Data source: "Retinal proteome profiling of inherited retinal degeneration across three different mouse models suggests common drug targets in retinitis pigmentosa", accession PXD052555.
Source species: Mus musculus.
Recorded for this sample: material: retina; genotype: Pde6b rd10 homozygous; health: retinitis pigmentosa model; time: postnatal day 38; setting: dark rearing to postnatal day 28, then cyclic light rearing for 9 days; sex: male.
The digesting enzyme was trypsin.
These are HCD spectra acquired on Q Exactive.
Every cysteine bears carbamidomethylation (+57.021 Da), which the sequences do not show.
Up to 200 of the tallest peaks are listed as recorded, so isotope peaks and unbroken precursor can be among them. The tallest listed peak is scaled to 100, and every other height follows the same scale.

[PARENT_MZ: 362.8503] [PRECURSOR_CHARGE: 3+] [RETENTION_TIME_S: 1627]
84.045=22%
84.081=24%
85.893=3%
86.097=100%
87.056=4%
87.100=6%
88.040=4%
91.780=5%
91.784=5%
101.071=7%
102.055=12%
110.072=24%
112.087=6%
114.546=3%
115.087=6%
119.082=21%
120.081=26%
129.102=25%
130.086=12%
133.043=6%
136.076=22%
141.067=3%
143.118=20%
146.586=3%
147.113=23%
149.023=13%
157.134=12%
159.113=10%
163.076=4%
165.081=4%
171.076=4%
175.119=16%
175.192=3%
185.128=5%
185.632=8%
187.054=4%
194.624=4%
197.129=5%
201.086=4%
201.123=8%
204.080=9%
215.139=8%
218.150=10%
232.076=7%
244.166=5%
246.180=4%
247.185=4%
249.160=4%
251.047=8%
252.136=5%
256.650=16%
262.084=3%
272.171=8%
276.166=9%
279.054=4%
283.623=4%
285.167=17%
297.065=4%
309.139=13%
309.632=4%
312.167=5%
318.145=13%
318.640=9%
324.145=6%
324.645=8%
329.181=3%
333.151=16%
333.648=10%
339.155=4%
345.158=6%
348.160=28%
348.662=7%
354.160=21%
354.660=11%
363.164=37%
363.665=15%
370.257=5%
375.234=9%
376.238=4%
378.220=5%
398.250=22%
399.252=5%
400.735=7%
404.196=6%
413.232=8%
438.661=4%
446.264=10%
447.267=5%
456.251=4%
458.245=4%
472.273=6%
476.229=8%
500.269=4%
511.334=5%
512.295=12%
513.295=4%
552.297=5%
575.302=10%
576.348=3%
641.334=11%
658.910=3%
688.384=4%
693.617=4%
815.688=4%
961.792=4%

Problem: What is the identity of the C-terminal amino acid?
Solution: Arginine [R].

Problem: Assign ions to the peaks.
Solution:
mz,ion
175.119,y1
276.166,y2
375.234,y3
512.295,y4
256.650,y4²⁺
641.334,y5
413.232,y7²⁺
262.084,b2
312.167,y5-H2O²⁺
345.158,internal CAL
84.045,E-H2O immonium
86.097,L/I immonium
102.055,E immonium
110.072,H immonium
112.087,R-NH3 immonium
133.043,C(cam) immonium
87.100,L/I immonium M+1
376.238,y3 M+1
513.295,y4 M+1

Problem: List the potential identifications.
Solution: TCALEHVTR - very strong

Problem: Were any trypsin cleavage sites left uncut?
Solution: The peptide contains none.

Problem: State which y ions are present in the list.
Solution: y1, y2, y3, y4, y5 and y7.

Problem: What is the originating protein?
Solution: Pleckstrin homology domain-containing family O member 2 (Plekho2, Q8K124), residues 135 to 143.

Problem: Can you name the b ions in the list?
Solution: b2.